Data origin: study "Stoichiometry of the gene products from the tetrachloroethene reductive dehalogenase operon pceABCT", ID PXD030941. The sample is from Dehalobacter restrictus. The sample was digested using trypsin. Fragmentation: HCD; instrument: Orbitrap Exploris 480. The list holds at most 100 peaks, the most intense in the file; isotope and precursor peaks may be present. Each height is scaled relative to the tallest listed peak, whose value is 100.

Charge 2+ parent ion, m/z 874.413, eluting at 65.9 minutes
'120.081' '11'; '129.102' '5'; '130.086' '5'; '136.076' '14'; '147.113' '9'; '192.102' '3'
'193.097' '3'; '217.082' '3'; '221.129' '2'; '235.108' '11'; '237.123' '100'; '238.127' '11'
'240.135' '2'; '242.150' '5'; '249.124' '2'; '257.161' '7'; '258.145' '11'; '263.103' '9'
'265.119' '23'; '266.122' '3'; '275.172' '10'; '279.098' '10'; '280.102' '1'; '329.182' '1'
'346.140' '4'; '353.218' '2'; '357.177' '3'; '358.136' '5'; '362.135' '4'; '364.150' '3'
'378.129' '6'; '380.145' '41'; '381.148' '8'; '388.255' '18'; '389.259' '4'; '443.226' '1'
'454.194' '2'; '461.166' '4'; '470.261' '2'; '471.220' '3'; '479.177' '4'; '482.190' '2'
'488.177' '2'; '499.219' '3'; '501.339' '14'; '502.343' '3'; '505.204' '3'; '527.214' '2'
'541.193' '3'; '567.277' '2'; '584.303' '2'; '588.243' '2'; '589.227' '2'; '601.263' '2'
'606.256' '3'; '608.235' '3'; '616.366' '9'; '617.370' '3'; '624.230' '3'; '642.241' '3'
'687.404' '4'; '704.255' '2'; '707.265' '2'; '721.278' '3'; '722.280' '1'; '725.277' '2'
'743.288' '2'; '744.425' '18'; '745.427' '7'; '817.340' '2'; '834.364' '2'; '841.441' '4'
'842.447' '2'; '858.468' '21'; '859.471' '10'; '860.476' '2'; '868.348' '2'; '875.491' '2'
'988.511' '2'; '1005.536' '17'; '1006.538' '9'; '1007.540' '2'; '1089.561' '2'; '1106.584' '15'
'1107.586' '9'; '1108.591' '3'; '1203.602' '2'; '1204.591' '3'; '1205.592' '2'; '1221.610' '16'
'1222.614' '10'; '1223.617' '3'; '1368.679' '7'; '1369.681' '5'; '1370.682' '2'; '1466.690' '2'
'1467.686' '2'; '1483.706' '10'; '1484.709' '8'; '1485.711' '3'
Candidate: TYDFDTFNGADILQK
Chance of being right: 0.99
Elemental formula: C79H114N18O27 | Calculated monoisotopic mass: 1746.8101 Da | Cleavages seen: 13 of 14 | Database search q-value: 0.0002 | Precursor neutral mass: 1746.811 Da
Fragment matches:
147.113 → y(1)
275.172 → y(2)
388.255 → y(3)
501.339 → y(4)
616.366 → y(5)
687.404 → y(6)
744.425 → y(7)
858.468 → y(8)
1005.536 → y(9)
1106.584 → y(10)
1221.610 → y(11)
1368.679 → y(12)
1483.706 → y(13)
265.119 → b(2)
380.145 → b(3)
527.214 → b(4)
642.241 → b(5)
743.288 → b(6)
129.102 → y(1)-18
130.086 → y(1)-17
257.161 → y(2)-18
258.145 → y(2)-17
841.441 → y(8)-17
988.511 → y(9)-17
1089.561 → y(10)-17
1203.602 → y(11)-18
1204.591 → y(11)-17
1466.690 → y(13)-17
362.135 → b(3)-18
624.230 → b(5)-18
725.277 → b(6)-18
237.123 → a(2)
499.219 → a(4)
217.082 → int(DT)
221.129 → int(TF-28)
235.108 → int(DF-28)
242.150 → int(LQ)
249.124 → int(TF)
263.103 → int(DF)
279.098 → int(YD)
346.140 → int(FDT-18)
357.177 → int(GADI)
358.136 → int(NGAD)
364.150 → int(FDT)
378.129 → int(DFD)
470.261 → int(DILQ)
479.177 → int(DFDT)
541.193 → int(YDFD)
120.081 → immonium F
136.076 → immonium Y
238.127 → a(2) 13C
266.122 → b(2) 13C
280.102 → int(YD) 13C
381.148 → b(3) 13C
389.259 → y(3) 13C
502.343 → y(4) 13C
617.370 → y(5) 13C
745.427 → y(7) 13C
842.447 → y(8)-17 13C
859.471 → y(8) 13C
860.476 → y(8) 13C2
1006.538 → y(9) 13C
1007.540 → y(9) 13C2
1107.586 → y(10) 13C
1108.591 → y(10) 13C2
1205.592 → y(11)-17 13C
1222.614 → y(11) 13C
1223.617 → y(11) 13C2
1369.681 → y(12) 13C
1370.682 → y(12) 13C2
1467.686 → y(13)-17 13C
1484.709 → y(13) 13C
1485.711 → y(13) 13C2